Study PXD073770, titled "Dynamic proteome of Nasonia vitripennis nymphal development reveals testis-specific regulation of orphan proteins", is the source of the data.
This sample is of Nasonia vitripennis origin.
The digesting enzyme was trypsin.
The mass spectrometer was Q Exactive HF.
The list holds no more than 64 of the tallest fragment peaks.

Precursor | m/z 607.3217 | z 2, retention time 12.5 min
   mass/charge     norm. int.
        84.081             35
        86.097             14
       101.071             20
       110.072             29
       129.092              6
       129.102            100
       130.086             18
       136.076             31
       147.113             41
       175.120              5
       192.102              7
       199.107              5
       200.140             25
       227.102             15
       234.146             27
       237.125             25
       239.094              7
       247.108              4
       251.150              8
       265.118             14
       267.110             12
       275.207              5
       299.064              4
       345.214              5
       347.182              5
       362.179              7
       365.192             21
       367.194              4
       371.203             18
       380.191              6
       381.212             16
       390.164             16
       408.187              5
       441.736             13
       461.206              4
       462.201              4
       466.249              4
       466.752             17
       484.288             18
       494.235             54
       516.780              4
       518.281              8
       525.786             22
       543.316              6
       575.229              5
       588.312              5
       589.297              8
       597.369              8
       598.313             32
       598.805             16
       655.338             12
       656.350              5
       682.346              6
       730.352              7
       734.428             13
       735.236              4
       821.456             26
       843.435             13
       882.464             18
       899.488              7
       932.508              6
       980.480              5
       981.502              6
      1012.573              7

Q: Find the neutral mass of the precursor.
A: 1212.629 Da, from (m/z − 1.00728) × 2.

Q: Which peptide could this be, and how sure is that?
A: YTQSHILHSK
Reliability: 0.99

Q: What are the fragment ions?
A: K-17 immonium at 84.081, L/I immonium at 86.097, Q immonium at 101.071, H immonium at 110.072, y1-18 at 129.102, y1-17 at 130.086, Y immonium at 136.076, y1 at 147.113, y2 at 234.146, a2 at 237.125, b2-18 at 247.108, int(HI) at 251.150, b2 at 265.118, y3 at 371.203, b4-18 at 462.201, y8-17^2 at 466.752, y4 at 484.288, y9-18^2 at 516.780, y9^2 at 525.786, y5 at 597.369, parent-18^2 at 598.313, parent-17^2 at 598.805, b6 at 730.352, y6 at 734.428, y7 at 821.456, b7 at 843.435, y8-17 at 932.508, b8 at 980.480